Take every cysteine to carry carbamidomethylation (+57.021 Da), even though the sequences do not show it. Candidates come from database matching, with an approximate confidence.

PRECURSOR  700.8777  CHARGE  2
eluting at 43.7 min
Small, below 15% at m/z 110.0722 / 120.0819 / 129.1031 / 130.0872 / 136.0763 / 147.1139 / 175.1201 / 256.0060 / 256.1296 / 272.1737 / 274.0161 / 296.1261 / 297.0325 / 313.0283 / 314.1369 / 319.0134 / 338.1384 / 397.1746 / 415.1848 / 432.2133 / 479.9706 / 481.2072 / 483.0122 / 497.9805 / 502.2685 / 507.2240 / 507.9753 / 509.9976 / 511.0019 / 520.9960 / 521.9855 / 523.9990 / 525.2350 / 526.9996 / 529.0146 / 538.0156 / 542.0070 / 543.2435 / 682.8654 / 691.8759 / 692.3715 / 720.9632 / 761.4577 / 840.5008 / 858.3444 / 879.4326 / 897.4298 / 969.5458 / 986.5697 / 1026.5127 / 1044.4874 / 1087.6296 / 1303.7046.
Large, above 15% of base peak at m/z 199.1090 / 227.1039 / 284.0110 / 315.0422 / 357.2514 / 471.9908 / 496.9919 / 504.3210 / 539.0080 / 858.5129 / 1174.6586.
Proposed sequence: PESTQPGTVFPLK
ID confidence: 99%
Mods: none | Elemental formula: C64H101N15O20 | Calculated monoisotopic mass: 1399.7347 Da | Error: +4.4 ppm | Matched intensity: 45% | Bonds covered: 9 of 12 | Order taken from the database: G7-V9, P11-L12
Assignments: [(858.51, "y8"), (227.10, "b2"), (357.25, "y3"), (199.11, "a2"), (1174.66, "y11"), (504.32, "y4"), (314.14, "b3"), (543.24, "b5"), (147.11, "y1"), (129.10, "y1-H2O"), (525.24, "b5-H2O"), (120.08, "F immonium"), (969.55, "y9-NH3"), (502.27, "int. PGTVF"), (692.37, "parent-NH3^2"), (1087.63, "y10"), (761.46, "y7"), (840.50, "y8-H2O"), (397.17, "b4-H2O"), (130.09, "y1-NH3"), (415.18, "b4"), (897.43, "b9"), (1303.70, "y12"), (986.57, "y9"), (879.43, "b9-H2O"), (256.13, "int. PGT"), (296.13, "b3-H2O"), (691.88, "parent-H2O^2")]

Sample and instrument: The sample analysed here came from Homo sapiens. Precursor fragmentation: HCD.